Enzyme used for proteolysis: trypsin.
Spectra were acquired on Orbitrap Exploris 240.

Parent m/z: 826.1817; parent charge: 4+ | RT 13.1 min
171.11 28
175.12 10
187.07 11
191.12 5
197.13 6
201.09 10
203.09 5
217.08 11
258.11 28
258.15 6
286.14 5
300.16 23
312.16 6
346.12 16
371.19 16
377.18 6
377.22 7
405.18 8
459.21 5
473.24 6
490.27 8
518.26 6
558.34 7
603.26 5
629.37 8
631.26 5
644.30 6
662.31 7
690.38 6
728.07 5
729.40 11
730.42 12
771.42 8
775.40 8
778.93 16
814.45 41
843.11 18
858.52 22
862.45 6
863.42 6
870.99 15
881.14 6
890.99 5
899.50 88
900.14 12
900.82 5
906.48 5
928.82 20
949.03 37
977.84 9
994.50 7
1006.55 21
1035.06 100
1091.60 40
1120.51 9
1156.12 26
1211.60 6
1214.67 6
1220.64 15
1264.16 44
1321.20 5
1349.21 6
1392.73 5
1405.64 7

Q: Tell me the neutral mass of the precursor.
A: Neutral mass: 3300.698 Da; formula: (m/z − 1.00728) × 4.

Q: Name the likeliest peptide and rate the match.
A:
- IGEAFSGISEELGDVGLAVQRAEDKTAALQAR 0.99

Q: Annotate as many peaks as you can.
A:
y(1) +R: 175.12
y(5): 558.34
y(6) +A: 629.37
y(7) +T: 730.42
y(8) +K: 858.52
y(13)(2+): 729.40
y(14)(2+) +V: 778.93
y(15)(2+) +A: 814.45
y(16)(2+) +L: 870.99
y(17)(2+) +G: 899.50
y(18)(2+) +V: 949.03
y(19)(2+) +D: 1006.55
y(20)(2+) +G: 1035.06
y(20)(3+): 690.38
y(21)(2+) +L: 1091.60
y(21)(3+): 728.07
y(22)(2+) +E: 1156.12
y(23)(2+) +E: 1220.64
y(24)(2+) +S: 1264.16
y(24)(3+): 843.11
y(26)(2+) +GI: 1349.21
y(27)(2+) +S: 1392.73
y(27)(3+): 928.82
y(28)(3+) +F: 977.84
b(2) +IG: 171.11
b(3) +E: 300.16
b(4) +A: 371.19
b(5) +F: 518.26
b(7) +SG: 662.31
b(8) +I: 775.40
b(11) +SEE: 1120.51
b(14) +LGD: 1405.64
y(17)-17(2+): 890.99
b(7)-18: 644.30
a(5): 490.27
internal GE: 187.07
internal EA: 201.09
internal SE: 217.08
internal GEA: 258.11
internal SGI: 258.15
internal LGD: 286.14
internal SEE: 346.12
internal GEAF: 405.18
internal ISEE: 459.21

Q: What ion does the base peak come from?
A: Ion y(20)(2+) is the peak at m/z 1035.06: the last 20 residues (GDVGLAVQRAEDKTAALQAR), charge 2+.

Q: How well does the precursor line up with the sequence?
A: Using the theoretical m/z of 826.1810, one obtains an error of +0.8 ppm.

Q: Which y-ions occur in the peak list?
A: y1, y5, y6, y7, y8, y13, y14, y15, y16, y17, y18, y19, y20, y21, y22, y23, y24, y26, y27 and y28.

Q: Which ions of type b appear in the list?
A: b2, b3, b4, b5, b7, b8, b11 and b14.